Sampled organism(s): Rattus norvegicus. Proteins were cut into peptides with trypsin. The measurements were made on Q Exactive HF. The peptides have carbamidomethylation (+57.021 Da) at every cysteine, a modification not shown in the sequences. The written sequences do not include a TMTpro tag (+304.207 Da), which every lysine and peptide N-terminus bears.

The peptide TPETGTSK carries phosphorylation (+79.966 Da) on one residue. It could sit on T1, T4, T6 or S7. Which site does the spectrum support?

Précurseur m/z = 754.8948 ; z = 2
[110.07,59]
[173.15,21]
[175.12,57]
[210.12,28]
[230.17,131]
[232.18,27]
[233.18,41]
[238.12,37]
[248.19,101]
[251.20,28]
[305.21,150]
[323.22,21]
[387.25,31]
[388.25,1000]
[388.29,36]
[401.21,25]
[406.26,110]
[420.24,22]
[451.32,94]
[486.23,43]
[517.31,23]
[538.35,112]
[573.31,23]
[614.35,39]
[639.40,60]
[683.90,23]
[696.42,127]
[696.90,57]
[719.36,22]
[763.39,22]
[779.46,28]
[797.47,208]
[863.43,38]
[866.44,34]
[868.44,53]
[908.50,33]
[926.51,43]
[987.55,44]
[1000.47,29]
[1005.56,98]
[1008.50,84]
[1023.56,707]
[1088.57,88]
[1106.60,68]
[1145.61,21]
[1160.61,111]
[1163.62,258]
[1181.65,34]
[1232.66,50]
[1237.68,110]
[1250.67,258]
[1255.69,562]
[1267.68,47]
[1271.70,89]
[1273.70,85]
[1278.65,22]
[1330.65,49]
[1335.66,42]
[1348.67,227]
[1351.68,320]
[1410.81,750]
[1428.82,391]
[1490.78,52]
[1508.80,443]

Ion(s) y5 at 797.47, y6 at 926.51 and y7 at 1023.56: match for T1, no match for T4. Localization to T1 is in line with y4 at 696.42, y5 at 797.47 and y7 at 1023.56; localization to T6 is not. When tested against y4 at 696.42, y5 at 797.47 and y7 at 1023.56, the placement at T1 holds and the placement at S7 does not. Site: T1. Peptide: T[Phospho]PETGTSK.

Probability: 99%
Ions assigned: intact tag = 305.21, y1 = 451.32, b1 = 486.23, y2 = 538.35, b3-H3PO4 = 614.35, y3 = 639.40, y4 = 696.42, y5-H2O = 779.46, y5 = 797.47, y6-H2O = 908.50, y6 = 926.51, y7-H2O = 1005.56, y7 = 1023.56